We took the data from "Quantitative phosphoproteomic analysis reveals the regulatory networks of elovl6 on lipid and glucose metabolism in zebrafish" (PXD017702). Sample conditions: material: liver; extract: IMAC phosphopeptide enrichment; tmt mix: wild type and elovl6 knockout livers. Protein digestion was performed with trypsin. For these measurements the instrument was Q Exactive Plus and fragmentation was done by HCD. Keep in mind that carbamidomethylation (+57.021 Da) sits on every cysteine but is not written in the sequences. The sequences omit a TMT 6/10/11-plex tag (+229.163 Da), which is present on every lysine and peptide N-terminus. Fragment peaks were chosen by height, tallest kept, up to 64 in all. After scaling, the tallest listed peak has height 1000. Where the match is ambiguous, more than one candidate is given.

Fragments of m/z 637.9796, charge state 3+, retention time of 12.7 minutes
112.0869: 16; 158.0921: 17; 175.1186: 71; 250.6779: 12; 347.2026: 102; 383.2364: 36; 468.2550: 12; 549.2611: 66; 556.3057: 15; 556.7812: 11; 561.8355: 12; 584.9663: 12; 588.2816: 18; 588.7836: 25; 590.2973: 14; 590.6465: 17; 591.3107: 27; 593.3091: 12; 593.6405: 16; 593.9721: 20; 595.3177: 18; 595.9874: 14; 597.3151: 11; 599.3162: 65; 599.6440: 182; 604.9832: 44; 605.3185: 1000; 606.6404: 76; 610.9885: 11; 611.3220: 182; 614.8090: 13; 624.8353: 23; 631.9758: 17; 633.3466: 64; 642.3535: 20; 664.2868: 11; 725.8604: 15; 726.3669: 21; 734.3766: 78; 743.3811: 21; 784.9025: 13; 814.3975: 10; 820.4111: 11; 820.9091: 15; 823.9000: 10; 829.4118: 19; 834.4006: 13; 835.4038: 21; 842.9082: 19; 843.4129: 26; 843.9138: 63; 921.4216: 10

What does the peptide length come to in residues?
15 residues.

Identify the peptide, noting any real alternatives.
RRPGS(ph)QGSLDSDTAR
Assignment confidence: 0.98

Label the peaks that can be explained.
immonium R-NH3 (112.0869), y_1-NH3 (158.0921), y_1 (175.1186), y_3 (347.2026), b_5-H3PO4++ (383.2364), y_5 (549.2611), parent-H3PO4+++ (605.3185), parent-H2O+++ (631.9758), b_10-H3PO4++ (633.3466), y_6 (664.2868), b_12-H3PO4++ (734.3766), b_13-H3PO4++ (784.9025), b_14-H3PO4++ (820.4111), b_14-H3PO4++ isotope (820.9091), y_9 (921.4216)

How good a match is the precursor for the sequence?
Computed m/z 637.9794, giving +0.4 ppm error.